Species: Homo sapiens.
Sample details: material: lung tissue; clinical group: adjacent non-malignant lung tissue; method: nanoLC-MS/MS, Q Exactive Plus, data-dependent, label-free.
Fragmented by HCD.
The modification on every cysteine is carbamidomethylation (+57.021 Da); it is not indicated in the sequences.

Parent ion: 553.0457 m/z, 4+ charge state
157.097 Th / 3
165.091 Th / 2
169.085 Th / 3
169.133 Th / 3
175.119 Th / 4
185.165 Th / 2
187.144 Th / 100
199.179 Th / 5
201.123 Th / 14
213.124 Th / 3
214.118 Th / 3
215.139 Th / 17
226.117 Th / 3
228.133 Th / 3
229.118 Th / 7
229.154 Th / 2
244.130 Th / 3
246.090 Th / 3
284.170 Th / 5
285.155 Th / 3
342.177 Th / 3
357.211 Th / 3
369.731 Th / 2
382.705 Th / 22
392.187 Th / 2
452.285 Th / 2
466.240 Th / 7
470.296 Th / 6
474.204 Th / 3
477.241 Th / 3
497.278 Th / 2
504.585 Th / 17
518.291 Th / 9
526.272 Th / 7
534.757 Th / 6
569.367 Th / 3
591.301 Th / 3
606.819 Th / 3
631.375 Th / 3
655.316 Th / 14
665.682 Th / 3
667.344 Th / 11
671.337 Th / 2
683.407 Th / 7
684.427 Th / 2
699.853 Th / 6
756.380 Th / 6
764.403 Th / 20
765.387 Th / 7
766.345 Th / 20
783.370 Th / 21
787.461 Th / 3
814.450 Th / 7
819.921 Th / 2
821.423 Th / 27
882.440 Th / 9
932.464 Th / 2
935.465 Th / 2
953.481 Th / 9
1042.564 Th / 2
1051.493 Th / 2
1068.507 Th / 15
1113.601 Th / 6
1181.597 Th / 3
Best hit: TLLDKLVNMLDAVQENQHK (secure, 99%)
Chemical formula: C95H161N27O31S; Error: -1.6 ppm; Matched intensity: 58%; From protein: Caveolae-associated protein 2 (CAVIN2, O95810); Organism: Homo sapiens
Fragment annotation:
m/z 284.170: y2
m/z 526.272: y4
m/z 655.316: y5
m/z 783.370: y6
m/z 392.187: y6 2+
m/z 882.440: y7
m/z 953.481: y8
m/z 477.241: y8 2+
m/z 1068.507: y9
m/z 534.757: y9 2+
m/z 1181.597: y10
m/z 591.301: y10 2+
m/z 819.921: y14 2+
m/z 665.682: y17 3+
m/z 215.139: b2
m/z 684.427: b6
m/z 766.345: y6-NH3
m/z 935.465: y8-H2O
m/z 1051.493: y9-NH3
m/z 932.464: y16-H2O 2+
m/z 187.144: a2
m/z 201.123: internal LD-CO
m/z 214.118: internal VN
m/z 228.133: internal VQ
m/z 229.118: internal LD
m/z 244.130: internal DK
m/z 246.090: internal NM
m/z 357.211: internal LDK
m/z 470.296: internal LLDK
m/z 474.204: internal NMLD